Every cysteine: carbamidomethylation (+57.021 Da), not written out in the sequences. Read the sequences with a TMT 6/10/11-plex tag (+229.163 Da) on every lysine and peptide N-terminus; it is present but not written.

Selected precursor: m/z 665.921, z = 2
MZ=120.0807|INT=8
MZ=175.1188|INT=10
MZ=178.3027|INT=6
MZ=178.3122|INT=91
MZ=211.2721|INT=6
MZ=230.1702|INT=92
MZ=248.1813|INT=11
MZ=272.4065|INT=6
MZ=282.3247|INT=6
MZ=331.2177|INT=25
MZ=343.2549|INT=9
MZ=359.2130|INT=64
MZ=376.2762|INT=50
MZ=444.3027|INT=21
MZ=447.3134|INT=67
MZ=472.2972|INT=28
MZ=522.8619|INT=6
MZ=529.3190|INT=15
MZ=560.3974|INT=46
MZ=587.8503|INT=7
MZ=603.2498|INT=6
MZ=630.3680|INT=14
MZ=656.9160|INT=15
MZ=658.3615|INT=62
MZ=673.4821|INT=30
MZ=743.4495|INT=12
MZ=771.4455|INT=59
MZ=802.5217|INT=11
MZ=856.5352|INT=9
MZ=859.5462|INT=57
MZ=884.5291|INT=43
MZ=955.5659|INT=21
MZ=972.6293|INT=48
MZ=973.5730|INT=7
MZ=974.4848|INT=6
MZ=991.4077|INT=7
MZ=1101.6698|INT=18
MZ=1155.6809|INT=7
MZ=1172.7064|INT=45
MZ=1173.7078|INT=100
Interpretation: EIGELIAK, probability 0.99
Formula: C55[13C]8H109N11[15N]2O17 | Calculated mass: 1329.8273 Da | Bonds covered: 7 of 7 | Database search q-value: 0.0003 | Precursor neutral mass: 1329.827 Da
Labelled peaks: y1 +K 376.2762, y2 +A 447.3134, y3 +I 560.3974, y4 +L 673.4821, y5 +E 802.5217, y6 +G 859.5462, y7 +I 972.6293, b1 +E 359.2130, b2 +I 472.2972, b3 +G 529.3190, b4 +E 658.3615, b5 +L 771.4455, b6 +I 884.5291, b7 +A 955.5659, a1 331.2177, a2 444.3027, a4 630.3680, a5 743.4495, a6 856.5352, precursor-H2O^2 656.9160, intact tag 230.1702

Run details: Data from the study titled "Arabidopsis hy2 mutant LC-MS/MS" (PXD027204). The biological source of the sample is Arabidopsis thaliana. Experimental condition: strain: Col-4; material: seedlings; genotype: wild type; medium: half-strength Murashige and Skoog, 1% sucrose, agar; fraction: 5. The peptides result from digestion with trypsin. The measurements used Orbitrap Fusion Lumos as the mass spectrometer and HCD for fragmentation.